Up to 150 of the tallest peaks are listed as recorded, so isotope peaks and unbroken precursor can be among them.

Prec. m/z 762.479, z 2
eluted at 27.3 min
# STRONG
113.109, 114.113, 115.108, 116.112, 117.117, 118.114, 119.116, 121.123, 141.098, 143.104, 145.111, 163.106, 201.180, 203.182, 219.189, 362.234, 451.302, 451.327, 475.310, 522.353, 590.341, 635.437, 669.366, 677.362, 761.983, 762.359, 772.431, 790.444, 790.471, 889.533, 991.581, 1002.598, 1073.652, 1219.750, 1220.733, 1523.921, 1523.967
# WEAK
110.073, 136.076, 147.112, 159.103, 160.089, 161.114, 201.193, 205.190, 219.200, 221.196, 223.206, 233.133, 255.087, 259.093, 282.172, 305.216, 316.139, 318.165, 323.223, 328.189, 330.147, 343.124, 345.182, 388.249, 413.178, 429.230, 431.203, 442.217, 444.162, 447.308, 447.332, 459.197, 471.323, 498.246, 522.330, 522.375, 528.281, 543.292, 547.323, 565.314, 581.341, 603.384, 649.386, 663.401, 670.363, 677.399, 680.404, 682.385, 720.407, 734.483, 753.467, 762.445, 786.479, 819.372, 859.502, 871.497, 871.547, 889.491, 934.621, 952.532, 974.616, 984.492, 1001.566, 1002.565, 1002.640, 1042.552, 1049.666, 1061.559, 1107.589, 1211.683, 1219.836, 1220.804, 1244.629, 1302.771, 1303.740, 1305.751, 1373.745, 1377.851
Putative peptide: (itraq8)-GIDSLVIAK(itraq8)
P(correct): 65%
Close rivals: (itraq8)-GIDSIVIAK(itraq8) (35%)
I/L variants: identical fragment masses.
What each peak is, assuming the first:
  1523.967 p+
  121.123 reporter ion
  889.533 b(6)+
  116.112 reporter ion
  115.108 reporter ion
  362.234 b(1)+
  119.116 reporter ion
  590.341 b(3)+
  113.109 reporter ion
  117.117 reporter ion
  790.471 b(5)+
  118.114 reporter ion
  114.113 reporter ion
  635.437 y(3)+
  451.327 y(1)+
  1002.598 b(7)+
  475.310 b(2)+
  522.353 y(2)+
  1073.652 b(8)+
  974.616 a(7)+
  934.621 y(6)+
  753.467 p-H2O++
  1049.666 y(7)+

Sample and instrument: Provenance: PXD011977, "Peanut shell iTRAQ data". In terms of species, the sample is from Arachis hypogaea. Recorded for this sample: run type: fraction series; material: shell; extract: high-pH reversed-phase peptide fraction; itraq channels: mixed treatment conditions. Proteolysis was carried out with trypsin. Measured on TripleTOF 5600.